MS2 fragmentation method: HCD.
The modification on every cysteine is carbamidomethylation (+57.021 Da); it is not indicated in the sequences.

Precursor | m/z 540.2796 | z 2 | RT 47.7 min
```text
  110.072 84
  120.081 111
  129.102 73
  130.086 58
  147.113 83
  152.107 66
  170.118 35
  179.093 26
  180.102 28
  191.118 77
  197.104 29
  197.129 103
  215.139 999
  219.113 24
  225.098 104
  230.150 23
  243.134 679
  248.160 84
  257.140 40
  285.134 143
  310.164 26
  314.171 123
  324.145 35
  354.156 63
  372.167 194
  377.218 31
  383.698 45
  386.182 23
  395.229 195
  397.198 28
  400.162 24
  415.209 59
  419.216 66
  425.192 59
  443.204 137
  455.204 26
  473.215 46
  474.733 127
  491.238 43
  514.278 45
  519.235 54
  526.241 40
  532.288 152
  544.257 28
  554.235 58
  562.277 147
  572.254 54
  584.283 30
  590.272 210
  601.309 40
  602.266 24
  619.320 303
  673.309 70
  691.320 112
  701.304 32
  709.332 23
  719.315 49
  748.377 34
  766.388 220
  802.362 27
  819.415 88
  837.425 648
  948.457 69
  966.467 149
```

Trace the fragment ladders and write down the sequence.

The precursor's neutral mass is 1078.545 Da, given m/z 540.2796 and charge 2+.

y ions read from the C-terminal end; the starting point is water plus a proton (19.018):
y1 147.113: +128.095 = K
y2 248.160: +101.047 = T
y3 395.229: +147.069 = F
y4 532.288: +137.059 = H
y5 619.320: +87.032 = S
y6 766.388: +147.068 = F
y7 837.425: +71.037 = A
y8 966.467: +129.042 = E
Delta mass, final y ion to intact peptide (MH+): 113.08 = L/I

For the b series, read from the N-terminus and start from a proton (1.007):
b2 243.134: +242.127 = possibly E + L/I, or K + N (order not shown)
b3 314.171: +71.037 = A

The sequence assigned to this spectrum is LEAFSHFTK, and its computed mass is 1078.545 Da. The masses do not tell L from I, so that choice is not read from the ladders.

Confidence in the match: 99%
Peak labels: y1 = 147.113, y2 = 248.160, y3 = 395.229, y4 = 532.288, y5 = 619.320, y5 2+ = 310.164, y6 = 766.388, y6 2+ = 383.698, y7 = 837.425, y7 2+ = 419.216, y8 = 966.467, b2 = 243.134, b3 = 314.171, y1-H2O = 129.102, y1-NH3 = 130.086, y2-H2O = 230.150, y3-H2O = 377.218, y4-H2O = 514.278, y5-H2O = 601.309, y6-H2O = 748.377, y7-H2O = 819.415, y8-H2O = 948.457, y8-H2O 2+ = 474.733, a2 = 215.139, internal AF-CO = 191.118, internal SH-CO = 197.104, internal AF = 219.113, internal SH = 225.098, internal HF-CO = 257.140, internal HF = 285.134, internal FSH-H2O = 354.156, internal FSH = 372.167, internal HFT = 386.182, internal AFSH = 443.204, internal SHFT = 473.215, internal FSHF = 519.235, immonium H = 110.072, immonium F = 120.081